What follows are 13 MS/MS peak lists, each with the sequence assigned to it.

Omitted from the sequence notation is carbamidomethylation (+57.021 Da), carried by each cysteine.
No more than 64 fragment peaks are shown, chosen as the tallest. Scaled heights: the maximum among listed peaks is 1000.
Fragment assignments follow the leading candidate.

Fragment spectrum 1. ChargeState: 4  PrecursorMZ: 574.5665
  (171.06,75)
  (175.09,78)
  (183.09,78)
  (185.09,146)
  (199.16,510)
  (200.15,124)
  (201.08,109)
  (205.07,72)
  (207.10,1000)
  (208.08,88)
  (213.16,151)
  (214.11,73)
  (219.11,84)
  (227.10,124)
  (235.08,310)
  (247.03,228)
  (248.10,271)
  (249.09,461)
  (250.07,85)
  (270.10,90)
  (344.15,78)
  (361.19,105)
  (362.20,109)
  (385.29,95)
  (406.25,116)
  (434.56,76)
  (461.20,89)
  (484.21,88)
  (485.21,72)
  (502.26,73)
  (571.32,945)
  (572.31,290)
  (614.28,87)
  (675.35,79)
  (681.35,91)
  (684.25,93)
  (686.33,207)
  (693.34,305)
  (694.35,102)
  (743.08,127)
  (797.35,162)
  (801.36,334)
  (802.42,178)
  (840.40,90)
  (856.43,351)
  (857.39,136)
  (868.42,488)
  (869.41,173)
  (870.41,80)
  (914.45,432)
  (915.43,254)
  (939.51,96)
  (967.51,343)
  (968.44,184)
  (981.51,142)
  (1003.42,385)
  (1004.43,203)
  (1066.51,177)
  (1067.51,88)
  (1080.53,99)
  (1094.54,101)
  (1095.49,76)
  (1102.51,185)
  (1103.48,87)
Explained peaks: y(2) +DK(+8) (270.10), y(3) +K(+8) (406.25), y(6) +GTE (693.34), y(7) +Y (856.43), y(8) +F (1003.42), y(8)++ (502.26), y(9) +V (1102.51), b(2) +II (227.10), b(7) (797.35), b(10) +LLA (1094.54), y(6)-H2O (675.35), a(2) (199.16), y(6) M+1 (694.35), y(7) M+1 (857.39), y(8) M+1 (1004.43), b(10) M+1 (1095.49), y(9) M+1 (1103.48)
Leading candidate: IISSDR(+10)DLLAVVFYGTEK(+8)DK(+8) (firm)
Modified residues: a heavy SILAC label on R6, a heavy SILAC label on K18 and a heavy SILAC label on K20
Backbone bonds with an ion: 9 of 19
Measured neutral mass: 2294.237 Da
Order not fixed by the main ion series: S3-D7, L8-A10, G15-E17, D19-K20

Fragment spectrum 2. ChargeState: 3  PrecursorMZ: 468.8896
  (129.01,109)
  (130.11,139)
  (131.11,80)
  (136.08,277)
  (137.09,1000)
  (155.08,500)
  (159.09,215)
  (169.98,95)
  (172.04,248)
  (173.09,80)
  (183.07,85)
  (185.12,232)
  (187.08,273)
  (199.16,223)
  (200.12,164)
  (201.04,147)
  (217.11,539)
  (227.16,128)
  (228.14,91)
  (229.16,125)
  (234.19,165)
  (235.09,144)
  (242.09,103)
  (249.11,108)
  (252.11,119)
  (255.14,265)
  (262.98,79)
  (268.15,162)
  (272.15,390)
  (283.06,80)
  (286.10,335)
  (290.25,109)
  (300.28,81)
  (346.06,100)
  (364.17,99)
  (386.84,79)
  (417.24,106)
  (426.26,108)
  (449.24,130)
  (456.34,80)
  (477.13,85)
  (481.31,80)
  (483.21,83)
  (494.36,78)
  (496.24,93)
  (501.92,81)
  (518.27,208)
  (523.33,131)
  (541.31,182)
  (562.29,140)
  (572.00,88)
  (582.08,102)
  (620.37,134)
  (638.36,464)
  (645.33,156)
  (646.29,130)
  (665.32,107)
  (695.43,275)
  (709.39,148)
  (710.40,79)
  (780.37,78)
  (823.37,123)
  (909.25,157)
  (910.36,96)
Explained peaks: y(1) +K(+8) (155.08), y(2) +M (286.10), y(3) +M (417.24), y(4) +T (518.27), y(5) +F (665.32), y(6) +D (780.37), y(7) +E (909.25), y(8)++ +K(+8) (523.33), b(4) (496.24), y(1)-H2O (137.09), y(2)-H2O (268.15), b(2)-H2O (227.16), a(2) (217.11), y(7) M+1 (910.36)
Leading candidate: MLDK(+8)EDFTMMK(+8) (firm)
Modified residues: a heavy SILAC label on K4 and a heavy SILAC label on K11
Backbone bonds with an ion: 8 of 10
Measured neutral mass: 1403.647 Da
Order not fixed by the main ion series: M1-D3

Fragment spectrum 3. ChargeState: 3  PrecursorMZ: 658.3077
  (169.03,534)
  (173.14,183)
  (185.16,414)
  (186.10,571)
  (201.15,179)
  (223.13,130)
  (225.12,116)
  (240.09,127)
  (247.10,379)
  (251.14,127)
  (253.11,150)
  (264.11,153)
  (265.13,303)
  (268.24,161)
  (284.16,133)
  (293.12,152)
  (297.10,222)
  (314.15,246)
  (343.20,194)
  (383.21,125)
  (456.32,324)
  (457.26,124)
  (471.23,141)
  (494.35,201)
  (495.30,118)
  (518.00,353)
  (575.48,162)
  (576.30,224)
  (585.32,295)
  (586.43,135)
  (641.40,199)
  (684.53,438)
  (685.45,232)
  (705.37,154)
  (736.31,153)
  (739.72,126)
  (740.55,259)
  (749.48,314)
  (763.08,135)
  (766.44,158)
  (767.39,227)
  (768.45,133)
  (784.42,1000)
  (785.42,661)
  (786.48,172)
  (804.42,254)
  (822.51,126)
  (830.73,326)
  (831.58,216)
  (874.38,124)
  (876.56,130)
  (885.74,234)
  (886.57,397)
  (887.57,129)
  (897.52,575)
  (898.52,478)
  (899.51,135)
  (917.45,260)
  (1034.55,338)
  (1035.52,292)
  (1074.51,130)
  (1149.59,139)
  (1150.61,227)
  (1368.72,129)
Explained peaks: y(1) +R(+10) (185.16), y(3) +SA (343.20), y(4) +L (456.32), y(5) +E (585.32), y(7) +QA (784.42), y(8) +I (897.52), y(9) +H (1034.55), y(9)++ (518.00), y(10) +D (1149.59), y(10)++ (575.48), y(12)++ +SM (684.53), y(14)++ +YE (830.73), b(2) +GQ (186.10), b(3) +Q (314.15), y(7)-H2O (766.44), y(7)-NH3 (767.39), b(2)-NH3 (169.03), b(3)-NH3 (297.10), y(4) M+1 (457.26), y(5) M+1 (586.43), y(7)-NH3 M+1 (768.45)
Leading candidate: GQQYESMDHIQAELSAR(+10) (firm)
Modified residues: a heavy SILAC label on R17
Backbone bonds with an ion: 11 of 16
Measured neutral mass: 1971.901 Da
Order not fixed by the main ion series: G1-Q2, Y4-E5, S6-M7, Q11-A12, S15-A16

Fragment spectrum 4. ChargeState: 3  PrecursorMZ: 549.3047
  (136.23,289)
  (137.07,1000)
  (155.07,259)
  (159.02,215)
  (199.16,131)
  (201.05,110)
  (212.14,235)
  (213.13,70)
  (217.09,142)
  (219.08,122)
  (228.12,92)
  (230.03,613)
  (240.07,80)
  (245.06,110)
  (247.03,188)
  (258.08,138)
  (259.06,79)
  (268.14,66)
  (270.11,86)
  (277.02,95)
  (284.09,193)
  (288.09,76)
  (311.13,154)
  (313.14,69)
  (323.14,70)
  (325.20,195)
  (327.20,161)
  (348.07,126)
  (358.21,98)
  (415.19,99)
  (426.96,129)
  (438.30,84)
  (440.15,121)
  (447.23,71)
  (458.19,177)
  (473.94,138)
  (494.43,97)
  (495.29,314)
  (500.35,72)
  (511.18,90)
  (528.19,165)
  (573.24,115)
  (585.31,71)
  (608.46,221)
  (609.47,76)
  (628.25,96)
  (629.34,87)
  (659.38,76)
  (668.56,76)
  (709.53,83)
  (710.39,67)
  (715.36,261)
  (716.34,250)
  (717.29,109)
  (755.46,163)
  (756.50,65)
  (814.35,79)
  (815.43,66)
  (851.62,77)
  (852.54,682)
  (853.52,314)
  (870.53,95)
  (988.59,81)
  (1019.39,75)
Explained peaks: y(1) +K(+8) (155.07), y(2) +L (268.14), y(3) +G (325.20), y(4) +I (438.30), y(5) +G (495.29), y(6) +L (608.46), y(7) +F (755.46), y(8) +P (852.54), y(8)++ (426.96), y(9) +K(+8) (988.59), y(12)++ +EAF (668.56), b(2) +YM(ox) (311.13), b(3) +E (440.15), b(4) +A (511.18), y(1)-H2O (137.07), y(12)-H2O++ (659.38), y(6) M+1 (609.47), y(7) M+1 (756.50), y(8) M+1 (853.52)
Leading candidate: YM(ox)EAFK(+8)PFLGIGLK(+8) (firm)
Modified residues: oxidation on M2, a heavy SILAC label on K6 and a heavy SILAC label on K14
Backbone bonds with an ion: 12 of 13
Measured neutral mass: 1644.892 Da
Order not fixed by the main ion series: Y1-M2

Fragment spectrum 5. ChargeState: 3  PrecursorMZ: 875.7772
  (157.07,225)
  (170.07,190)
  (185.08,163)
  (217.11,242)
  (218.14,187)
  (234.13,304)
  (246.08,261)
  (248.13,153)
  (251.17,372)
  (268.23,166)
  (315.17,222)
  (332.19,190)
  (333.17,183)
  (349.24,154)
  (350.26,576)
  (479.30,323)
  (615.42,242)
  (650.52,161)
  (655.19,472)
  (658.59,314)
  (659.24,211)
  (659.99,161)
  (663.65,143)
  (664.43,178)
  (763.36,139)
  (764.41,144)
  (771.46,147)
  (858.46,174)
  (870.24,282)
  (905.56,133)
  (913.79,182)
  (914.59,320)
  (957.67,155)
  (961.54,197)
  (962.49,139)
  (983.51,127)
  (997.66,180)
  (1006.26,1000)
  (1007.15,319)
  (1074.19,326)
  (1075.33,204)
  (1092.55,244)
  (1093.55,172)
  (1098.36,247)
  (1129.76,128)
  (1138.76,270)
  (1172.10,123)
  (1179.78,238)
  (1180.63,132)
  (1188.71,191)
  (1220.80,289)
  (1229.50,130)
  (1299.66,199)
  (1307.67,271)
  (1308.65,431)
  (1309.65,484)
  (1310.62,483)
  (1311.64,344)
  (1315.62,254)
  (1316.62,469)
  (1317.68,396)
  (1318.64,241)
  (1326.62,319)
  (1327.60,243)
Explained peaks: y(2) +LK(+8) (268.23), y(8) (961.54), y(9) +M (1092.55), y(10) +H (1229.50), y(11) +P (1326.62), y(17)++ (957.67), y(18)++ +P (1006.26), y(19)++ +K(+8) (1074.19), y(20)++ +E (1138.76), b(2) +NK(+8) (251.17), b(3) +V (350.26), b(4) +E (479.30), b(5) +K(+8) (615.42), b(9) (983.51), b(12) +TTN (1299.66), b(12)++ (650.52), b(18)++ (997.66), b(20)++ +SN (1098.36), b(21)++ +Y (1179.78), y(20)-H2O++ (1129.76), b(2)-NH3 (234.13), b(3)-H2O (332.19), y(13)++ or a(7) (771.46), y(8) M+1 (962.49), y(9) M+1 (1093.55), y(11) M+1 (1327.60)
Leading candidate: NK(+8)VEK(+8)PSPSTTNPHMNQSSNYLK(+8) (firm)
Modified residues: a heavy SILAC label on K2, a heavy SILAC label on K5 and a heavy SILAC label on K23
Backbone bonds with an ion: 13 of 22
Measured neutral mass: 2624.310 Da
Order not fixed by the main ion series: N1-K2, S7-S9, T10-N12, N16-S18, S19-N20, L22-K23

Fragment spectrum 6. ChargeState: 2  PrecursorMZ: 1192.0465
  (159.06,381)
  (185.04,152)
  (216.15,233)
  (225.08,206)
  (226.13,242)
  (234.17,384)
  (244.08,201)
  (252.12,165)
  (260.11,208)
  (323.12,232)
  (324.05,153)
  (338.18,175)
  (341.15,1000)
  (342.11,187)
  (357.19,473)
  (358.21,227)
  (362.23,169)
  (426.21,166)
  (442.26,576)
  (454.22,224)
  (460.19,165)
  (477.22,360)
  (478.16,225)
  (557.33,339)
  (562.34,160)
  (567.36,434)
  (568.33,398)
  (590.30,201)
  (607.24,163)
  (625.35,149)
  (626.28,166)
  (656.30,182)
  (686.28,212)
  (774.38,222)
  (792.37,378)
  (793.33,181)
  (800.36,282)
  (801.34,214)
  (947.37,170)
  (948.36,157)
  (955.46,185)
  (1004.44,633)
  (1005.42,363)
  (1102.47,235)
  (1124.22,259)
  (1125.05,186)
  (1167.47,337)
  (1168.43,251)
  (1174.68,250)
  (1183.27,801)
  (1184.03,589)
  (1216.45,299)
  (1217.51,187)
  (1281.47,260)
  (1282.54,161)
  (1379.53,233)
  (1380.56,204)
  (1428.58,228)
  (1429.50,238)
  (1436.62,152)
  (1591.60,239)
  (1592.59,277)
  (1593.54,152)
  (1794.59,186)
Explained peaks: y(2) +WK(+8) (341.15), y(3) +T (442.26), y(4) +D (557.33), y(5) +E (686.28), y(6) +N (800.36), y(7) +F (947.37), y(8) +G (1004.44), y(9) +Y (1167.47), y(10) +N (1281.47), y(11) +F (1428.58), y(12) +Y (1591.60), y(19)++ (1124.22), b(2) +K(+8)P (234.17), b(4) +GA (362.23), b(5) +D (477.22), b(6) +L (590.30), b(8) +SD (792.37), b(9) +Y (955.46), b(10) +F (1102.47), b(11) +N (1216.45), b(12) +Y (1379.53), b(13) +G (1436.62), y(2)-H2O (323.12), b(2)-H2O (216.15), b(5)-NH3 (460.19), b(8)-H2O (774.38), a(6) (562.34), precursor-H2O++ (1183.27), immonium W (159.06), b(8) M+1 (793.33), y(8) M+1 (1005.42), y(9) M+1 (1168.43), b(11) M+1 (1217.51), y(10) M+1 (1282.54), b(12) M+1 (1380.56), y(11) M+1 (1429.50), y(12) M+1 (1592.59)
Leading candidate: K(+8)PGADLSDYFNYGFNEDTWK(+8) (firm)
Modified residues: a heavy SILAC label on K1 and a heavy SILAC label on K20
Backbone bonds with an ion: 16 of 19
Measured neutral mass: 2382.078 Da
Order not fixed by the main ion series: G3-A4, S7-D8, W19-K20

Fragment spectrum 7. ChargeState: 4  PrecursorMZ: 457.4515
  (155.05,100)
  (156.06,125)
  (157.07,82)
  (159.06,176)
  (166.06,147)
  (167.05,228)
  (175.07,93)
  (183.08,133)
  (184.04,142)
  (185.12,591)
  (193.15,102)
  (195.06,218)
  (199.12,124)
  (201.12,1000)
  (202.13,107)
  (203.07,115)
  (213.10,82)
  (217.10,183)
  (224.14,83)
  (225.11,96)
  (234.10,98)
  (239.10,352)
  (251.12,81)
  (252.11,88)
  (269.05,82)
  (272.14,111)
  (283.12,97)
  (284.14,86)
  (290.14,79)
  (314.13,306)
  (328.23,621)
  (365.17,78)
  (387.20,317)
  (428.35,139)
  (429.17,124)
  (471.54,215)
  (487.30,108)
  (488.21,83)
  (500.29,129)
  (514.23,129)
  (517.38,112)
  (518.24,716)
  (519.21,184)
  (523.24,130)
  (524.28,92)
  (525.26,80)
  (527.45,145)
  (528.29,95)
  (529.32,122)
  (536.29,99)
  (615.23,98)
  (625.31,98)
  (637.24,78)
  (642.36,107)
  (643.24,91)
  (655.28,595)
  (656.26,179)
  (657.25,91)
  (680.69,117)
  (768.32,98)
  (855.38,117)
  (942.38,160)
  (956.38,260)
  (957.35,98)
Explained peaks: y(1) +R(+10) (185.12), y(3) +SD (387.20), y(4) +M (518.24), y(5) +H (655.28), y(5)++ (328.23), y(6) +L (768.32), y(7) +S (855.38), y(7)++ (428.35), y(8) +S (942.38), y(12)++ (680.69), b(4)++ (234.10), y(2)-NH3 (283.12), a(2) (201.12), y(9)++ or b(5)-H2O (536.29), y(4) M+1 (519.21), y(5) M+1 (656.26)
Leading candidate: DLTHSDSESSLHMSDR(+10) (firm)
Modified residues: a heavy SILAC label on R16
Backbone bonds with an ion: 8 of 15
Measured neutral mass: 1825.777 Da
Order not fixed by the main ion series: D1-H4, S5-E8, S14-D15

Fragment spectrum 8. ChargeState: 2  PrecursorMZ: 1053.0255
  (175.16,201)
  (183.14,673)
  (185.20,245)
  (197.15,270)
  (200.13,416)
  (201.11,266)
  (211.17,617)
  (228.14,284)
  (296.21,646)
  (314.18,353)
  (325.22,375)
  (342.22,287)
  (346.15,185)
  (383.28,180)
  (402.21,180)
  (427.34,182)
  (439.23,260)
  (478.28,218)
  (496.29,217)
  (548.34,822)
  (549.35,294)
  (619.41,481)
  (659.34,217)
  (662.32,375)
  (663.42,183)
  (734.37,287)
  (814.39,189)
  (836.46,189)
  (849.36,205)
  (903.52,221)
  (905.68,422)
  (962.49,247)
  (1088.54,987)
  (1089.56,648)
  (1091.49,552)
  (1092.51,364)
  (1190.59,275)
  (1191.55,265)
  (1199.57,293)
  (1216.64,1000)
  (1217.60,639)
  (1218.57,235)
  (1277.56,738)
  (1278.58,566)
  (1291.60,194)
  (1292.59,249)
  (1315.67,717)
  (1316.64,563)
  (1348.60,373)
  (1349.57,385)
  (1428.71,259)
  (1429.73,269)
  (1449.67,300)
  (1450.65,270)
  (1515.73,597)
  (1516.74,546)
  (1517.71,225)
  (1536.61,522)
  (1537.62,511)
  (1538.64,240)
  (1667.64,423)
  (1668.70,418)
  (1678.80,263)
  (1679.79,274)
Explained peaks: y(1) +R(+10) (185.20), y(4) +LYS (548.34), y(5) +A (619.41), y(6) +D (734.37), y(7) +D (849.36), y(8) +I (962.49), y(9) +E (1091.49), y(10) +V (1190.59), y(11) +S (1277.56), y(12) +A (1348.60), y(13) +T (1449.67), y(14) +S (1536.61), y(15) +M (1667.64), b(2) +NL (228.14), b(3) +P (325.22), b(2)-NH3 (211.17), a(2) (200.13), y(4) M+1 (549.35), y(9) M+1 (1092.51), y(11) M+1 (1278.58), y(12) M+1 (1349.57), y(13) M+1 (1450.65), y(14) M+1 (1537.62), y(15) M+1 (1668.70)
Leading candidate: NLPIMSTASVEIDDALYSR(+10) (firm)
Modified residues: a heavy SILAC label on R19
Backbone bonds with an ion: 15 of 18
Measured neutral mass: 2104.036 Da
Order not fixed by the main ion series: N1-L2, L16-S18

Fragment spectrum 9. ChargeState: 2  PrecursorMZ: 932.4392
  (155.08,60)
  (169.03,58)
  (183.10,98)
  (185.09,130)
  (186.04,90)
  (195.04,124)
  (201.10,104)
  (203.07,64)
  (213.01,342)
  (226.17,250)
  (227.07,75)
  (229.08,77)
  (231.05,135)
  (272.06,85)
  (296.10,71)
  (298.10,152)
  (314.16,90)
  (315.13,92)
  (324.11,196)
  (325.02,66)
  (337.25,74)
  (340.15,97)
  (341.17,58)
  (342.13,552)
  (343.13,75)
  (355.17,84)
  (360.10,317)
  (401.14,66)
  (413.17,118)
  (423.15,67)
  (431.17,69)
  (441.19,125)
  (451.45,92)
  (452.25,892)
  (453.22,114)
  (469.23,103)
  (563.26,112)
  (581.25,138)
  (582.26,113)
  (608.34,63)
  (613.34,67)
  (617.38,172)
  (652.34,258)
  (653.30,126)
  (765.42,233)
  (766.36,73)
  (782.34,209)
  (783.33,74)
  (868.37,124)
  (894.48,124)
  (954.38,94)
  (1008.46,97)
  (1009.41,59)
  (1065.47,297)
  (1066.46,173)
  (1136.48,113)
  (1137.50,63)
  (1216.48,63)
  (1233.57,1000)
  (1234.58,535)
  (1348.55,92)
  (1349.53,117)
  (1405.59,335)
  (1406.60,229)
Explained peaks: y(1) +K(+8) (155.08), y(2) +A (226.17), y(3) +E (355.17), y(4) +P (452.25), y(5) +E (581.25), y(6) +A (652.34), y(7) +L (765.42), y(8) +E (894.48), y(9) +N (1008.46), y(10) +G (1065.47), y(11) +A (1136.48), y(12) +P (1233.57), y(12)++ (617.38), y(13) +D (1348.55), y(14) +G (1405.59), y(17)++ +TEV (868.37), b(2) +ET (231.05), b(3) +E (360.10), y(3)-H2O (337.25), y(5)-H2O (563.26), y(12)-NH3 (1216.48), y(12)-H2O++ (608.34), b(2)-H2O (213.01), b(3)-H2O (342.13), b(4)-H2O (441.19), b(6)-H2O (613.34), a(2) (203.07), a(4) (431.17), y(4) M+1 (453.22), y(6) M+1 (653.30), y(7) M+1 (766.36), y(9) M+1 (1009.41), y(10) M+1 (1066.46), y(11) M+1 (1137.50), y(12) M+1 (1234.58), y(14) M+1 (1406.60)
Leading candidate: ETEVGDPAGNELAEPEAK(+8) (firm)
Modified residues: a heavy SILAC label on K18
Backbone bonds with an ion: 17 of 17
Measured neutral mass: 1862.864 Da
Order not fixed by the main ion series: none

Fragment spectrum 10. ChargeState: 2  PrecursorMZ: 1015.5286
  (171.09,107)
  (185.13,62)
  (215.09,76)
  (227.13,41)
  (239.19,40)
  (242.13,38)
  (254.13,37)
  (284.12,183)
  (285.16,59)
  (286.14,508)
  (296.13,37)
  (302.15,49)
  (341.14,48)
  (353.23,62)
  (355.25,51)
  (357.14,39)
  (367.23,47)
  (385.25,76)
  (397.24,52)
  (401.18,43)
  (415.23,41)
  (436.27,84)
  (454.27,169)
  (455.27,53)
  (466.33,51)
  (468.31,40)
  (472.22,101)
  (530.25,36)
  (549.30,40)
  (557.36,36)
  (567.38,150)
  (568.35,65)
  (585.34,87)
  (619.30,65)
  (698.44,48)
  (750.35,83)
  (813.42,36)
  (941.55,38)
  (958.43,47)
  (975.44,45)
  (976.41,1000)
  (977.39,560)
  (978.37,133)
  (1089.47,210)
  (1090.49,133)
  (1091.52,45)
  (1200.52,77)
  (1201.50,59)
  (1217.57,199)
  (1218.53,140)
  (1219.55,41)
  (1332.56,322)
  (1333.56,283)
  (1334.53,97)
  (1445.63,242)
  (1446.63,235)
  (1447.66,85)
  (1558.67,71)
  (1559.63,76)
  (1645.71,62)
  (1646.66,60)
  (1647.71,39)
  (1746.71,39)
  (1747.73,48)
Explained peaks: y(1) +R(+10) (185.13), y(2) +T (286.14), y(3) +D (401.18), y(5) +FA (619.30), y(6) +M (750.35), y(8) +PE (976.41), y(9) +I (1089.47), y(10) +Q (1217.57), y(11) +D (1332.56), y(12) +L (1445.63), y(14) +SL (1645.71), y(15) +T (1746.71), b(2) +AV (171.09), b(3) +I (284.12), b(4) +T (385.25), b(6) +SL (585.34), b(7) +L (698.44), b(8) +D (813.42), b(9) +Q (941.55), y(8)-H2O (958.43), y(10)-NH3 (1200.52), b(4)-H2O (367.23), b(5)-H2O (454.27), b(6)-H2O (567.38), a(4) (357.14), a(6) (557.36), y(4) or b(5) (472.22), y(8) M+1 (977.39), y(9) M+1 (1090.49), y(10)-NH3 M+1 (1201.50), y(10) M+1 (1218.53), y(11) M+1 (1333.56), y(12) M+1 (1446.63), y(14) M+1 (1646.66), y(15) M+1 (1747.73)
Leading candidate: AVITSLLDQIPEMFADTR(+10) (firm)
Modified residues: a heavy SILAC label on R18
Backbone bonds with an ion: 13 of 17
Measured neutral mass: 2029.043 Da
Order not fixed by the main ion series: A1-V2, S5-L6, P11-E12, F14-A15

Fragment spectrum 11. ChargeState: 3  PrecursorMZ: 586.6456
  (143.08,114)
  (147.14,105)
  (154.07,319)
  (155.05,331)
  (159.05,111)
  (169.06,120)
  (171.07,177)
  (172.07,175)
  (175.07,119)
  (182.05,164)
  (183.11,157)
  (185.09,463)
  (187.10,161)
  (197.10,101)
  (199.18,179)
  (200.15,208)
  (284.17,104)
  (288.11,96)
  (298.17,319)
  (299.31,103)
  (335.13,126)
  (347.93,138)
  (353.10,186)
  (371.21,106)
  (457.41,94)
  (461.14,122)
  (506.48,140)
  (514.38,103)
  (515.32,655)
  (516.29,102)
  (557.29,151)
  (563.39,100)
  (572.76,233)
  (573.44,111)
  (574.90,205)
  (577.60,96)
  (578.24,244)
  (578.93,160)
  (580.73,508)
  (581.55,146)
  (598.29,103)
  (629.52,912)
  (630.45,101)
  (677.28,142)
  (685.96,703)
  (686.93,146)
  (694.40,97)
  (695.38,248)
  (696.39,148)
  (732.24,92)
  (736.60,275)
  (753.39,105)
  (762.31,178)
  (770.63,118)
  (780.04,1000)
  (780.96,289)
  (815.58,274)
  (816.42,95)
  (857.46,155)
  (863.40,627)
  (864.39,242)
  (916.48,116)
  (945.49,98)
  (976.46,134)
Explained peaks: y(1) +R(+10) (185.09), y(3) +FE (461.14), y(4) +H (598.29), y(5) +P (695.38), y(7) +PA (863.40), y(8)++ +R(+10) (515.32), y(9)++ +D (572.76), y(10)++ +I (629.52), y(11)++ +L (685.96), y(12)++ +T (736.60), y(13)++ +S (780.04), y(14)++ +A (815.58), b(2) +QA (200.15), b(2)-H2O (182.05), b(4)-NH3 (371.21), y(5) M+1 (696.39), y(7) M+1 (864.39)
Leading candidate: QASTLIDR(+10)PAPHFER(+10) (firm)
Modified residues: a heavy SILAC label on R8 and a heavy SILAC label on R15
Backbone bonds with an ion: 12 of 14
Measured neutral mass: 1756.915 Da
Order not fixed by the main ion series: P9-A10, F13-E14

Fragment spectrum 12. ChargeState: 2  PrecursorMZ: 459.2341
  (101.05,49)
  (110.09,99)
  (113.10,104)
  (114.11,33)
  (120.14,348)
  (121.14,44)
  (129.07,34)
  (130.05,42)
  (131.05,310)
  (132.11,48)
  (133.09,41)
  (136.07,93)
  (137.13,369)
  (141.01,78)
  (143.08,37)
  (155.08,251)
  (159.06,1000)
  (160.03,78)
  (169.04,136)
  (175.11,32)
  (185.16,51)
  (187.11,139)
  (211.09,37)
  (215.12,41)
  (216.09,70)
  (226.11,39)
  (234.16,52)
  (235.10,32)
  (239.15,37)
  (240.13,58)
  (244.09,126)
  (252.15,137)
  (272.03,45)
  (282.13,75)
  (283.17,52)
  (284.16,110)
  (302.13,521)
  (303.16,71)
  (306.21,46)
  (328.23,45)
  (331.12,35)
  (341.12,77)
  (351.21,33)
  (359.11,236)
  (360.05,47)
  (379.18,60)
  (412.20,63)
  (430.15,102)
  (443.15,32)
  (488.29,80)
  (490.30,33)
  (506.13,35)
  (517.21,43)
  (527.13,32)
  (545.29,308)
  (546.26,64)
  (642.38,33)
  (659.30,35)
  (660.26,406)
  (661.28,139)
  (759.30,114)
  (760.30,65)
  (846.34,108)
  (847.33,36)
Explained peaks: y(1) +K(+8) (155.08), y(2) +F (302.13), y(3) +W (488.29), y(4) +G (545.29), y(5) +D (660.26), y(6) +V (759.30), y(7) +S (846.34), b(5) (430.15), y(1)-H2O (137.13), y(2)-H2O (284.16), b(2)-H2O (141.01), b(3)-H2O (240.13), b(5)-H2O (412.20), a(2) (131.05), immonium F (120.14), y(4) M+1 (546.26), y(5) M+1 (661.28), y(6) M+1 (760.30), y(7) M+1 (847.33)
Leading candidate: ASVDGWFK(+8) (firm)
Modified residues: a heavy SILAC label on K8
Backbone bonds with an ion: 7 of 7
Measured neutral mass: 916.454 Da
Order not fixed by the main ion series: none

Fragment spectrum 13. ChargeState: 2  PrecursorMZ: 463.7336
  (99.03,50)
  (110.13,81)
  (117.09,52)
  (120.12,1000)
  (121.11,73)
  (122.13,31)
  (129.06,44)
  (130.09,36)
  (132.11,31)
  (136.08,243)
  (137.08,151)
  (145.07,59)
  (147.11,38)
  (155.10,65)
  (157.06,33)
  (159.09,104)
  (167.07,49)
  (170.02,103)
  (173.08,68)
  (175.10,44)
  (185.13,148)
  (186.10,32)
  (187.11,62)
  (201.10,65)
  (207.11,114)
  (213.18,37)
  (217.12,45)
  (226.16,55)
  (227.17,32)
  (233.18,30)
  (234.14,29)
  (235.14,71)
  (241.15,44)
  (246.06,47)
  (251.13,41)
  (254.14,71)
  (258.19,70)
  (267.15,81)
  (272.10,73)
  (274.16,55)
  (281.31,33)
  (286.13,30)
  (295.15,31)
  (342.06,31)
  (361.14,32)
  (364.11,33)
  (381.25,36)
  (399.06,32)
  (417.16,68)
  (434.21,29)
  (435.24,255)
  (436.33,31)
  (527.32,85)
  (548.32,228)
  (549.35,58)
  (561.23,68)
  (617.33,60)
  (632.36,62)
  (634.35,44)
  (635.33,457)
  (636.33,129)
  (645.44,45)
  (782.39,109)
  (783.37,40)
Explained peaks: y(1) +R(+10) (185.13), y(2) +S (272.10), y(3) +Y (435.24), y(4) +L (548.32), y(5) +S (635.33), y(6) +F (782.39), b(2) +GS (145.07), y(1)-H2O (167.07), y(2)-H2O (254.14), y(3)-H2O (417.16), y(5)-H2O (617.33), b(3)-H2O (274.16), b(4)-H2O (361.14), a(2) (117.09), immonium F (120.12), immonium Y (136.08), y(3) M+1 (436.33), y(4) M+1 (549.35), y(5) M+1 (636.33), y(6) M+1 (783.37)
Leading candidate: GSFSLYSR(+10) (firm)
Modified residues: a heavy SILAC label on R8
Backbone bonds with an ion: 6 of 7
Measured neutral mass: 925.453 Da
Order not fixed by the main ion series: G1-S2

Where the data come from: The sample was prepared from Homo sapiens. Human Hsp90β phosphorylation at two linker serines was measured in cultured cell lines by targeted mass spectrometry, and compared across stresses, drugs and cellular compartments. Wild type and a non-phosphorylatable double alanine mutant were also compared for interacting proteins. The instrument in this experiment was Orbitrap Fusion. Fragments were measured at unit resolution, so match them within 0.5 m/z.